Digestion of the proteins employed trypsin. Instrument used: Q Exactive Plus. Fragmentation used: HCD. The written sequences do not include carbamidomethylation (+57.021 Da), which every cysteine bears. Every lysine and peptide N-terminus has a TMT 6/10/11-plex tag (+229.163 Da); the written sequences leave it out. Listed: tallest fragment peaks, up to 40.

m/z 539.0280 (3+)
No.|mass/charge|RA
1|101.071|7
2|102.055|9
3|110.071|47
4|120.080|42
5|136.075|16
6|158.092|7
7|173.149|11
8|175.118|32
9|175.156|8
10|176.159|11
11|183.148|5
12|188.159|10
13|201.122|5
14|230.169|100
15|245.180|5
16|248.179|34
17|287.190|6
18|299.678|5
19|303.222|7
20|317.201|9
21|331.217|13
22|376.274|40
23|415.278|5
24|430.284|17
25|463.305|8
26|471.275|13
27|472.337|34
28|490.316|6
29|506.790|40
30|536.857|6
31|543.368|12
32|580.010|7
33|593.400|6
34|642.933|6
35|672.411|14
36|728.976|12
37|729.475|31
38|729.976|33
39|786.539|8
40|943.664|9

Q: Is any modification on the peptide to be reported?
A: No, nothing to report.

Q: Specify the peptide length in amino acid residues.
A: Length: 8 residues.

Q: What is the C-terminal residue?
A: Lysine, written K.

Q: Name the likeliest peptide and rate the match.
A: TVIEPLKK
How sure: near certain, 99%

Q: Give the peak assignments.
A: intact tag = 230.17, y1 = 376.27, y4^2 = 472.34, b2 = 430.28, b4 = 672.41, b1 = 331.22, b3 = 543.37, Imm-E = 102.06, y4 = 943.66, a1 = 303.22, y5^2 = 536.86, y6^2 = 593.40, y7^2 = 642.93

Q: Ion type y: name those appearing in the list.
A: y1, y4, y5, y6 and y7.

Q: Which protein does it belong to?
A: Bridging integrator 3 (Bin3, Q9JI08), residues 106 to 113.

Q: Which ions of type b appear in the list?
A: b1, b2, b3 and b4.